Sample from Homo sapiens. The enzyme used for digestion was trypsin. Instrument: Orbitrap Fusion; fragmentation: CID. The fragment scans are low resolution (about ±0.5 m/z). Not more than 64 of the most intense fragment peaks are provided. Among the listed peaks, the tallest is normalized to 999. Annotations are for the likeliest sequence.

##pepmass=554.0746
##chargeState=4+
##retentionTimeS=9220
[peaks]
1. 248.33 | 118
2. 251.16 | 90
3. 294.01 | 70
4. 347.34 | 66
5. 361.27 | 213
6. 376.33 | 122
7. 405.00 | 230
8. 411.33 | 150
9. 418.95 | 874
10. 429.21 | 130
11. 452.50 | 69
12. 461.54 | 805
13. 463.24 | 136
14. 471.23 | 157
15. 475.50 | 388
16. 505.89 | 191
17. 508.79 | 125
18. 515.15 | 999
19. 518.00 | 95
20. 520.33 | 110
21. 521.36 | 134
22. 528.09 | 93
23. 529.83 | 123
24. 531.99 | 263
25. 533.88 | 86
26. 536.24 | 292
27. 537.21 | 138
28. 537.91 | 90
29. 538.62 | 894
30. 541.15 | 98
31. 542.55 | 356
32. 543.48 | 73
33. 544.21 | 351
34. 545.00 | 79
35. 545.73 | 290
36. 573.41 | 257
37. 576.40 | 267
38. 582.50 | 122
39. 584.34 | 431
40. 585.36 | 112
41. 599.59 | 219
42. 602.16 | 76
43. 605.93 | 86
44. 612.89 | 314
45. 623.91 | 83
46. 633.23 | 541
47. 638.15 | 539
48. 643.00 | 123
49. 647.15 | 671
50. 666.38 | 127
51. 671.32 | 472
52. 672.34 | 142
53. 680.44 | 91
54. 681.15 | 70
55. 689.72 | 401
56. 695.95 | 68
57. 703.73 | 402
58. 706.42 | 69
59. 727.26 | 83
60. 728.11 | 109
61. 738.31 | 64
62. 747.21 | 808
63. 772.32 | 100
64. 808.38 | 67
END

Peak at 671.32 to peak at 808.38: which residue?
The step is 137.06; histidine (H) has residue mass 137.06 and matches it.

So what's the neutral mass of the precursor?
2212.269 Da, the result of (m/z minus 1.00728) times 4.

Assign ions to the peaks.
515.15,b12+++
418.95,b6++
747.21,y12++
461.54,y7++
647.15,b10++
633.23,y10++
671.32,y5+
584.34,b4+
703.73,b11++
689.72,y11++
475.50,b7++
544.21,y13+++
576.40,y9++
531.99,b8++
361.27,b5++
471.23,b3+
411.33,y3+
672.34,y5+ iso1
582.50,b9++
585.36,b4+ iso1
772.32,b12++
808.38,y6+

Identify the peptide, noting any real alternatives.
#1 [TMT6plex]-GLALHDILTEIHLFVHR [99%]

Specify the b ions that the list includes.
b3, b4, b5, b6, b7, b8, b9, b10, b11 and b12.

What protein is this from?
Replication factor C subunit 5 (RFC5, P40937), residues 274 to 290.

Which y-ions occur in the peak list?
y3, y5, y6, y7, y9, y10, y11, y12 and y13.

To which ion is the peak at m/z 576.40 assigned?
At m/z 576.40: y9++, corresponding to the last 9 residues (TEIHLFVHR), charge 2+.